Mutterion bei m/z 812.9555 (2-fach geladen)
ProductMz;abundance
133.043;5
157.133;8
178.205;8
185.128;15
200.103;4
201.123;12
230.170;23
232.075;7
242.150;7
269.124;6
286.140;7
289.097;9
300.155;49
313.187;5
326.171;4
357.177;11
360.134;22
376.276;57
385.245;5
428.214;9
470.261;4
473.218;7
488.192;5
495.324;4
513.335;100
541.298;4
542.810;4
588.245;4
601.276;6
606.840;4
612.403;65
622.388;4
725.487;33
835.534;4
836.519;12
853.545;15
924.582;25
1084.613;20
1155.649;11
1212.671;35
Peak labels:
| m/z | ion |
|---|---|
| 133.043 | C(cam) immonium |
| 157.133 | a2 |
| 185.128 | b2 |
| 200.103 | int AQ |
| 230.170 | tag ion |
| 232.075 | int AC(+57.02) |
| 242.150 | int QI |
| 286.140 | int DIG |
| 289.097 | int GAC(+57.02) |
| 300.155 | b3 |
| 313.187 | int AQI |
| 357.177 | int ADIG |
| 360.134 | int C(+57.02)AQ |
| 376.276 | y1 |
| 470.261 | b5 |
| 473.218 | int C(+57.02)AQI |
| 495.324 | y2-H2O |
| 513.335 | y2 |
| 541.298 | b6 |
| 542.810 | y7^2 |
| 606.840 | y9^2 |
| 612.403 | y3 |
| 725.487 | y4 |
| 836.519 | y5-NH3 |
| 853.545 | y5 |
| 924.582 | y6 |
| 1084.613 | y7 |
| 1155.649 | y8 |
| 1212.671 | y9 |
What it could be:
  LADIGAC(+57.02)AQIVHK(+229.16) (0.99)
Modifications: carbamidomethylation on C7 and a TMT 6/10/11-plex tag on K13
Elemental formula: C68[13C]4H122N19[15N]O20S
Monoisotopic mass: 1623.8970 Da
Matched intensity: 90%
Backbone bonds with an ion: 11 of 12
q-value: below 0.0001
Stretches of unproven order: L1-A2

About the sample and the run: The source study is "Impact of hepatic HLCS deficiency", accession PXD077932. Sample: Mus musculus. The sample: run type: fraction series; material: liver; genotype: Hlcs floxed; time: 24 h fasted; tmt mix: eGFP-injected control and iCre-injected Hlcs liver knockout; fraction: 13. The digest was prepared with trypsin. Instrument: Orbitrap Fusion Lumos, HCD.